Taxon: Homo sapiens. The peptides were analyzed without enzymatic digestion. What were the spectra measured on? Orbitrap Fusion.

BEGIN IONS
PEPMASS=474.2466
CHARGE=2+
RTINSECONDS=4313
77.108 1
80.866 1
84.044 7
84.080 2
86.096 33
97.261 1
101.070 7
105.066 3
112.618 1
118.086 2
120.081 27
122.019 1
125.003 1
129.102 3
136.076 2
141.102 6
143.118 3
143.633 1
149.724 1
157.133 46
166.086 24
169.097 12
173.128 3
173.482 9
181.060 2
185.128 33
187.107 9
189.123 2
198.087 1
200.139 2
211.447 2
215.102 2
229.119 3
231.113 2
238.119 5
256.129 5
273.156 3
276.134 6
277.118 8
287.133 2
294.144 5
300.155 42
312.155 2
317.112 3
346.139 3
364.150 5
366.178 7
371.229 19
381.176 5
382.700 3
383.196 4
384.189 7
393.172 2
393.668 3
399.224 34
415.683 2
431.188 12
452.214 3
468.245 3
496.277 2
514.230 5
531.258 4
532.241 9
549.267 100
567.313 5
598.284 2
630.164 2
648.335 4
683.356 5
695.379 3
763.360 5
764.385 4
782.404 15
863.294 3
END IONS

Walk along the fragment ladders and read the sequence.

Since the precursor at m/z 474.2466 has charge 2+, its neutral mass is 946.479 Da.

y ladder from the C-terminus, baseline water + proton = 19.018:
y1 166.086: +147.068 = F
y2 294.144: +128.058 = Q
y3 381.176: +87.032 = S
y4 452.214: +71.038 = A
y5 549.267: +97.053 = P
y6 648.335: +99.068 = V
y7 763.360: +115.025 = D
Gap from the last y ion to MH+: 184.13 = a mass that would fit A + L/I

b series | from N-terminus | start H+ (1.007):
b2 185.128: +184.121 = a mass that would fit A + L/I
b3 300.155: +115.027 = D
b4 399.224: +99.069 = V
b5 496.277: +97.053 = P
b6 567.313: +71.036 = A
b8 782.404: +215.091 = a mass that would fit N + T, or Q + S
The whole peptide (MH+ - H2O) lies 147.07 above the last b ion, matching F

So far the sequence reads <184.121>DVPASQF, with masses in place of the unread parts.

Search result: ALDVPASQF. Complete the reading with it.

- AL: calculated 184.121, observed 184.121
Its calculated mass is 946.476 Da, and the precursor gives 946.479.

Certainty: confident, 99%
Peak assignments:
549.27 y5
157.13 a2
300.16 b3
399.22 b4
86.10 immonium L/I
185.13 b2
120.08 immonium F
166.09 y1
371.23 a4
782.40 b8
169.10 PA internal
532.24 y5-NH3
187.11 DV-CO internal
277.12 y2-NH3
84.04 immonium Q-NH3
384.19 PASQ internal
101.07 immonium Q
276.13 y2-H2O
141.10 PA-CO internal
256.13 PAS internal
567.31 b6
364.15 y3-NH3
763.36 y7
238.12 PAS-H2O internal
294.14 y2
381.18 y3
648.34 y6
531.26 y5-H2O
229.12 LD internal
452.21 y4
496.28 b5
287.13 ASQ internal
312.16 DVP internal
215.10 DV internal